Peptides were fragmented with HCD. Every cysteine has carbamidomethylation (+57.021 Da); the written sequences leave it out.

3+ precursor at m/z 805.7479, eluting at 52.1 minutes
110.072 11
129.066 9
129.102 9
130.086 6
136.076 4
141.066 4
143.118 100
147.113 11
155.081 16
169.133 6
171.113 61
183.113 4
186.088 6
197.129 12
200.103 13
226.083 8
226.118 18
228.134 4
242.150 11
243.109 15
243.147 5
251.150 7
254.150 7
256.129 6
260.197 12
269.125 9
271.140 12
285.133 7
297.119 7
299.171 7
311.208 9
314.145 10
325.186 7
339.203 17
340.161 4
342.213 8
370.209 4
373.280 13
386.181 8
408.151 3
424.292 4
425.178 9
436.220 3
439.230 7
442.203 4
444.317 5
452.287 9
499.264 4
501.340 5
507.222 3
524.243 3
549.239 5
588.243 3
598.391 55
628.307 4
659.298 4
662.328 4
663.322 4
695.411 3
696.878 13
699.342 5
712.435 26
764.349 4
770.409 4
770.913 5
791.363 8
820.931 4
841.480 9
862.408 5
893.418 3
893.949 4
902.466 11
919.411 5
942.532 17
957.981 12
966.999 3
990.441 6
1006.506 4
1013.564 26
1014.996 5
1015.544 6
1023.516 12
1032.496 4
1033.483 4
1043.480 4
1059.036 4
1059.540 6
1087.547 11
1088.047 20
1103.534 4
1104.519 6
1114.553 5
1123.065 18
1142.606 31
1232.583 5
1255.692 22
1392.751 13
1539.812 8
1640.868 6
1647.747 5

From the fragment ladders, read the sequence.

The precursor at m/z 805.7479 with charge 3+ has a neutral mass of 2414.222 Da.

Reading from the C-terminal end, the y series starts at water plus a proton (19.018):
y1 147.113: +128.095 = K
y2 260.197: +113.084 = L/I
y3 373.280: +113.083 = L/I
y4 444.317: +71.037 = A
y5 501.340: +57.023 = G
y6 598.391: +97.051 = P
y7 712.435: +114.044 = N
y8 841.480: +129.045 = E
y9 942.532: +101.052 = T
y10 1013.564: +71.032 = A
y11 1142.606: +129.042 = E
y12 1255.692: +113.086 = L/I
y13 1392.751: +137.059 = H
y14 1539.812: +147.061 = F
y15 1640.868: +101.056 = T
Subtracting the last y ion from MH+: 774.36 = an unread stretch

Take a proton (1.007) as the start and read the b series from the N-terminus:
b2 171.113: +170.106 = a gap consistent with A + V, or G + L/I
b3 242.150: +71.037 = A
b4 299.171: +57.021 = G
b5 370.209: +71.038 = A

Between the cleavages of b 370.209 and y 1640.868, by the precursor mass: 405.16 = an unread stretch

Together the steps give (170.106 Da)AGA(405.16 Da)TFHLEATENPGALLK, with each open stretch written as its mass. Each L may be isoleucine.

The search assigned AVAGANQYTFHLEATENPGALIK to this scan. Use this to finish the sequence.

AV weighs 170.106, for the gap of 170.106.
NQY weighs 405.165, for the gap of 405.16.
The whole peptide comes to 2414.223 Da, against 2414.222 measured.

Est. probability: 0.99
Annotated peaks:
mz,ion
110.072,Imm-H
129.066,internal-AG
129.102,y1-H2O
130.086,y1-NH3
136.076,Imm-Y
143.118,a2
147.113,y1
155.081,internal-PG
171.113,b2
186.088,internal-AN
200.103,internal-AGA
226.118,internal-PGA
228.134,internal-VAG
242.150,b3
243.109,internal-NQ
251.150,internal-HL
260.197,y2
269.125,internal-NPG
285.133,internal-FH
299.171,b4
314.145,internal-ANQ
339.203,internal-PGAL
340.161,internal-NPGA
342.213,a5
370.209,b5
373.280,y3
386.181,internal-TFH
444.317,y4
452.287,internal-PGALI
499.264,internal-TFHL
501.340,y5
507.222,internal-NQYT
598.391,y6
695.411,y7-NH3
696.878,y13^2+
712.435,y7
770.409,y14^2+
770.913,y14^2+ iso1
820.931,y15^2+
841.480,y8
893.949,y16-NH3^2+
902.466,y16^2+
942.532,y9
957.981,y17-NH3^2+
1013.564,y10
1014.996,y18-NH3^2+
1023.516,y18^2+
1059.036,y19^2+
1059.540,y19^2+ iso1
1087.547,y20^2+
1088.047,y20^2+ iso1
1114.553,y21-NH3^2+
1123.065,y21^2+
1142.606,y11
1255.692,y12
1392.751,y13
1539.812,y14
1640.868,y15